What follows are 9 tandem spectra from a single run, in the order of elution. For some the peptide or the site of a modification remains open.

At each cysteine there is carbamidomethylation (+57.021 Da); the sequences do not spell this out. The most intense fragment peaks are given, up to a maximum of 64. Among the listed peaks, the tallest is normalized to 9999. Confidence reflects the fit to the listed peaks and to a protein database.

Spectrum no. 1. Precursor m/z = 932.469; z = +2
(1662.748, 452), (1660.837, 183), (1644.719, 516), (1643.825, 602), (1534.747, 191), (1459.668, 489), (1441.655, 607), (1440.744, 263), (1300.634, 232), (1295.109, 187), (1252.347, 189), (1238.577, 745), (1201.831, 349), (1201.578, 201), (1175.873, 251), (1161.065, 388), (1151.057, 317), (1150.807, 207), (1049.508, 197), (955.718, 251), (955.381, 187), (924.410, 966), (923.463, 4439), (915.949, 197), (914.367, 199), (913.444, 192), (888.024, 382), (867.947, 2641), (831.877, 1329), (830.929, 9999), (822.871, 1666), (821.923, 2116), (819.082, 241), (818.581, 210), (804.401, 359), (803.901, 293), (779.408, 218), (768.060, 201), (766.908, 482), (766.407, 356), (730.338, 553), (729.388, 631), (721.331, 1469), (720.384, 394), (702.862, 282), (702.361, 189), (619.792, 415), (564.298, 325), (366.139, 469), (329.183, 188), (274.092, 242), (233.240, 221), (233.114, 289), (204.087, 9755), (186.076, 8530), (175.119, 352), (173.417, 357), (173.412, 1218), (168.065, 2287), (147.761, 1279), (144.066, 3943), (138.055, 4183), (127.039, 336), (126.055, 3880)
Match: EKPT(hexnac)REVQEVS(hexnac)R, outside chance, 35%
Peak annotations: 175.12 (y1), 564.30 (y3), 1049.51 (y7), 803.90 (y10^2+), 867.95 (y11^2+), 1300.63 (b9), 923.46 (precursor-H2O^2+), 804.40 (y10^2+ isotope)

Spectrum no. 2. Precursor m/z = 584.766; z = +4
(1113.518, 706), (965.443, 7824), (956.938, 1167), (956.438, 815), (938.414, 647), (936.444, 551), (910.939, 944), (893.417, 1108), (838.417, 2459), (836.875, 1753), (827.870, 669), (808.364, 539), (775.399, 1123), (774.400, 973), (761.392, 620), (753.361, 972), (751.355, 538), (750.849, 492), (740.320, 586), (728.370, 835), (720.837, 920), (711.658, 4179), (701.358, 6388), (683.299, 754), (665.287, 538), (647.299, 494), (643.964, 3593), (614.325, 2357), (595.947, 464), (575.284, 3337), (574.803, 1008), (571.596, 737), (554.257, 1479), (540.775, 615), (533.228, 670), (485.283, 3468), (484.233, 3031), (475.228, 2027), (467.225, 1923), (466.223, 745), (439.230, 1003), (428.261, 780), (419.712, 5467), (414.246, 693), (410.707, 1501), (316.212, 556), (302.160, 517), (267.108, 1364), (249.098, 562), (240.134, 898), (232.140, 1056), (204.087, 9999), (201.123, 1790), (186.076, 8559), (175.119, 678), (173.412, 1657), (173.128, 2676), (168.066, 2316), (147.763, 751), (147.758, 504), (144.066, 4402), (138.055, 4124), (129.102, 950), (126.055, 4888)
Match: none found

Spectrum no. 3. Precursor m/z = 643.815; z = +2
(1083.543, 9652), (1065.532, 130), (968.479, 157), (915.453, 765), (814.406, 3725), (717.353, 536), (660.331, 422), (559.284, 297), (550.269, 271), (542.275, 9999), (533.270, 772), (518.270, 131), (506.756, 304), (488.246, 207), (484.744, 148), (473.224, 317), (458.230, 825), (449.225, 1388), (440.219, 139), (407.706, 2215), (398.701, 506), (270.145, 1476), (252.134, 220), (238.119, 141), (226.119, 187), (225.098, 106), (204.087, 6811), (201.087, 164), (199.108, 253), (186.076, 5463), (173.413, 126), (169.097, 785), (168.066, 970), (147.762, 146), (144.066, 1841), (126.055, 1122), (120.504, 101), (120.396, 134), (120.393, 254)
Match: unidentified

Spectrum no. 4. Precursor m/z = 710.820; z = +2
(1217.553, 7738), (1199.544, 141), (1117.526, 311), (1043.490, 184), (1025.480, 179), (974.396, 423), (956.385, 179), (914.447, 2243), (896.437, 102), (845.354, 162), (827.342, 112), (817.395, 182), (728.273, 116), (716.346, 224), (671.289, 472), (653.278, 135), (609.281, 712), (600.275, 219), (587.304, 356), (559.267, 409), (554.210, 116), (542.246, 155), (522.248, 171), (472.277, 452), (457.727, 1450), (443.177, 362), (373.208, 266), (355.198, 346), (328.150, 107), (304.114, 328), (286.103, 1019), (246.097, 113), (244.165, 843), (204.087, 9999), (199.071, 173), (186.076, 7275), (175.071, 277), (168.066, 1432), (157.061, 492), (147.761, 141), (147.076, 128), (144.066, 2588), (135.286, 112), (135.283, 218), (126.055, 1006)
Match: SS(hexnac)EPTEDVEPK, outside chance, 25%; alternatively S(hexnac)SEPTEDVEPK, outside chance, 15%
Same sequence; the site is what is uncertain.
Peak annotations for the first candidate: 244.17 (y2), 373.21 (y3), 472.28 (y4), 587.30 (y5), 716.35 (y6), 817.40 (y7), 914.45 (y8), 457.73 (y8^2+), 1043.49 (y9), 522.25 (y9^2+), 355.20 (y3-H2O), 896.44 (y8-H2O), 1025.48 (y9-H2O)

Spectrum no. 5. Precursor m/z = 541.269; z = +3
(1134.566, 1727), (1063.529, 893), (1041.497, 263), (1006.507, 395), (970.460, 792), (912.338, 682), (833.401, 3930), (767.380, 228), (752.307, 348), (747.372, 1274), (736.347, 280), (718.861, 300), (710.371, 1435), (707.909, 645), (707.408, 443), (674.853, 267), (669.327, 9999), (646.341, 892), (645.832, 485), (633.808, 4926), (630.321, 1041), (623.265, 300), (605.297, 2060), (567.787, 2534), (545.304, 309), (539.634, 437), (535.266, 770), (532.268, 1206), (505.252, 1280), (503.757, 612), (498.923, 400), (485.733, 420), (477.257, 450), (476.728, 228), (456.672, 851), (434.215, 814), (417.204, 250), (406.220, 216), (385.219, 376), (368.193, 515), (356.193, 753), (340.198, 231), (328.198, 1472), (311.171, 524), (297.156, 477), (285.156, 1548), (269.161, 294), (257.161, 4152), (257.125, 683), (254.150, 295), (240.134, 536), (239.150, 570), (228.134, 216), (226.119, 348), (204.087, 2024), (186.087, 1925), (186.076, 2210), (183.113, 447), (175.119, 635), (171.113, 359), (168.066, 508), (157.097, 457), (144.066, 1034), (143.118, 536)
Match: GAGVAGPAAHPGVS(hexnac)DR, probable, 85%
Mods: an N-acetylhexosamine on S14
Protein: Glucoside xylosyltransferase 1 (GXYLT1, Q4G148)
Protein positions: 59-74
Protein's organism: Homo sapiens
Peak annotations: 175.12 (y1), 736.35 (y5), 833.40 (y6), 417.20 (y6^2+), 970.46 (y7), 485.73 (y7^2+), 1041.50 (y8), 605.30 (y10^2+), 633.81 (y11^2+), 669.33 (y12^2+), 718.86 (y13^2+), 747.37 (y14^2+), 186.09 (b3), 285.16 (b4), 356.19 (b5), 476.73 (y7-H2O^2+), 257.16 (a4), 328.20 (a5), 535.27 (precursor-H2O^3+), 143.12 (int. VA-CO), 157.10 (int. GV), 171.11 (int. VA), 226.12 (int. AGP), 228.13 (int. AGV), 240.13 (int. PAA), 254.15 (int. PGV), 297.16 (int. AGPA)

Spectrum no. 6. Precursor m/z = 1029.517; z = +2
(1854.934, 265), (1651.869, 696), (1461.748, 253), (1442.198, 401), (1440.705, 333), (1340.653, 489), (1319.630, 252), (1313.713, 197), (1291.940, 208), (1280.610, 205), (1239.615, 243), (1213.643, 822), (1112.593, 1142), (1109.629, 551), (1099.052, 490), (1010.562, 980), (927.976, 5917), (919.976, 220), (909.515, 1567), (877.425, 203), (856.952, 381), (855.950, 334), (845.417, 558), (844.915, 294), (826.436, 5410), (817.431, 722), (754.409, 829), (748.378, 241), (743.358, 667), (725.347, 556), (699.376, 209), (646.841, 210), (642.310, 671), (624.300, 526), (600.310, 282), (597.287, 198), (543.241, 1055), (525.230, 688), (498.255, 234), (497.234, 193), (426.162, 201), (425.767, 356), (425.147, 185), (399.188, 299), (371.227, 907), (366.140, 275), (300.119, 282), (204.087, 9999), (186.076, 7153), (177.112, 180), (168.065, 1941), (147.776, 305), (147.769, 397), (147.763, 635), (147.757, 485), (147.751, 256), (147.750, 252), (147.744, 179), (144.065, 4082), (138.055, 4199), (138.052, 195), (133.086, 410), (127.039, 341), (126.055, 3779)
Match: GS(hexnac)PS(hexnac)DVVTPIVTQHSK, outside chance, 30%; alternatively GSPSDVVTPIVT(hexnac)QHS(hexnac)K, outside chance, 5%
Same sequence; the site is what is uncertain.
Peak annotations for the first candidate: 600.31 (y5), 699.38 (y6), 909.52 (y8), 1010.56 (y9), 1109.63 (y10), 855.95 (y14^2+), 1440.71 (b11-H2O)

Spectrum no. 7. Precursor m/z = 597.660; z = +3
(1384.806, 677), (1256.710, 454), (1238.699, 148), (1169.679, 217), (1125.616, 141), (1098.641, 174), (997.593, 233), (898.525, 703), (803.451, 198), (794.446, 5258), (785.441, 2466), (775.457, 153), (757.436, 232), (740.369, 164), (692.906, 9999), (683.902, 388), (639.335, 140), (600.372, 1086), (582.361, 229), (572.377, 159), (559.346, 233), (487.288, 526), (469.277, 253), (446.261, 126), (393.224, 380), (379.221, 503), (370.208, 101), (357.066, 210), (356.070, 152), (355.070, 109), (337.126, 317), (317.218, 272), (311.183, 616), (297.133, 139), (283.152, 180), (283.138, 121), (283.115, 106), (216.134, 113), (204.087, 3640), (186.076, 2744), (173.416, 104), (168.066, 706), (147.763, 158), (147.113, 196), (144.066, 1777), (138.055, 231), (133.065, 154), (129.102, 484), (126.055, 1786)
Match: none found

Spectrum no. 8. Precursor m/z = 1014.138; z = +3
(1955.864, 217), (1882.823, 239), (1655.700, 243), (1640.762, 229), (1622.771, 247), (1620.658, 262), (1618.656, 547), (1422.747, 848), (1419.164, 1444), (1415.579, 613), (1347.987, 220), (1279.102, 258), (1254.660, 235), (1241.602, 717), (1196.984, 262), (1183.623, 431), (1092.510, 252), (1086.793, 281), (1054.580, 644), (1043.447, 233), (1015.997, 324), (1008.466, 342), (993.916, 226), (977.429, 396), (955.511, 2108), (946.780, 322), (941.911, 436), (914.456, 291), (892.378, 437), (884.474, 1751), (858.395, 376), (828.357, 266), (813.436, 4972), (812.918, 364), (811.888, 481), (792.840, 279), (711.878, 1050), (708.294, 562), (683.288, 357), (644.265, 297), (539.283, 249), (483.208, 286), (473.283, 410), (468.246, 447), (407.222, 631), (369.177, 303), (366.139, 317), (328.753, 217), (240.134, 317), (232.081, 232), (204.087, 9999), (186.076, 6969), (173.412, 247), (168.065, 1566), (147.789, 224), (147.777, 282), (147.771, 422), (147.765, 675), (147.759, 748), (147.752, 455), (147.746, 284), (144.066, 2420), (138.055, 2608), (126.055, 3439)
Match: GARPS(hexnac)GEPGCSCAQPAAEVAAPGWAQVR, outside chance, 35%
Peak annotations: 473.28 (y4), 813.44 (y7), 407.22 (y7^2+), 884.47 (y8), 955.51 (y9), 1054.58 (y10), 1183.62 (y11), 1254.66 (y12), 1422.75 (y14), 711.88 (y14^2+), 858.40 (b7), 1618.66 (b14), 993.92 (b18^2+), 1043.45 (b19^2+), 1008.47 (precursor-NH3^3+), 240.13 (int. PAA), 369.18 (int. PAAE), 468.25 (int. PAAEV), 539.28 (int. PAAEVA)

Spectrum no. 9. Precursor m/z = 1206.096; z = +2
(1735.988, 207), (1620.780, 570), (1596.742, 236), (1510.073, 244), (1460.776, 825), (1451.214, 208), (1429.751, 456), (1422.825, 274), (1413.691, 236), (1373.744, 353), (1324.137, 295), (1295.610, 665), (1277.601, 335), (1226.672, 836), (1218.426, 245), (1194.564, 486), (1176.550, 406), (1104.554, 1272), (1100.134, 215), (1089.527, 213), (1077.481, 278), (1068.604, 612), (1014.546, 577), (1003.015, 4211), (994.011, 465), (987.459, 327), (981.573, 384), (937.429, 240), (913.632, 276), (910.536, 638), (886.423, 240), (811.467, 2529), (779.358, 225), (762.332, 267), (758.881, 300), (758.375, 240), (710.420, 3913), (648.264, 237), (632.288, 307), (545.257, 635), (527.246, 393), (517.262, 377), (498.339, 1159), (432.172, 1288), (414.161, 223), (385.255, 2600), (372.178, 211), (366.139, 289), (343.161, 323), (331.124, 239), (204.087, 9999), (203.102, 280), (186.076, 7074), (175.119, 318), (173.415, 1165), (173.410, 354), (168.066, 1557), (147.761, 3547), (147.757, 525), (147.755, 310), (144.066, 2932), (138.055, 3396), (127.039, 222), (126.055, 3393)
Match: TTNDIS(hexnac)FGT(hexnac)SAVTPDIPLR, favoured, 80%; alternatively TTNDISFGT(hexnac)S(hexnac)AVTPDIPLR, outside chance, 10%
Same sequence; the site is what is uncertain.
Protein: Volume-regulated anion channel subunit LRRC8D (LRRC8D, Q7L1W4)
Protein positions: 94-112
Protein's organism: Homo sapiens
Peak annotations for the first candidate: 175.12 (y1), 385.26 (y3), 498.34 (y4), 710.42 (y6), 811.47 (y7), 910.54 (y8), 981.57 (y9), 1068.60 (y10), 1429.75 (y12), 203.10 (b2), 432.17 (b4), 545.26 (b5), 414.16 (b4-H2O), 527.25 (b5-H2O), 517.26 (a5), 331.12 (int. TND), 343.16 (int. NDI)

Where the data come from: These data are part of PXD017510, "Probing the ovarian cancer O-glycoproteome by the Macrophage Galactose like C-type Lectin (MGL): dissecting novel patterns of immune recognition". Species of origin: Homo sapiens. Sample conditions: strain: SKOV-3; material: total cell lysate; genotype: COSMC knockout (SimpleCell); medium: McCoy's 5a with 10% fetal calf serum; health: ovarian cancer; extract: VVA lectin weak affinity chromatography Tn-glycopeptide enrichment. enzyme=trypsin. Setup: Orbitrap Fusion, HCD.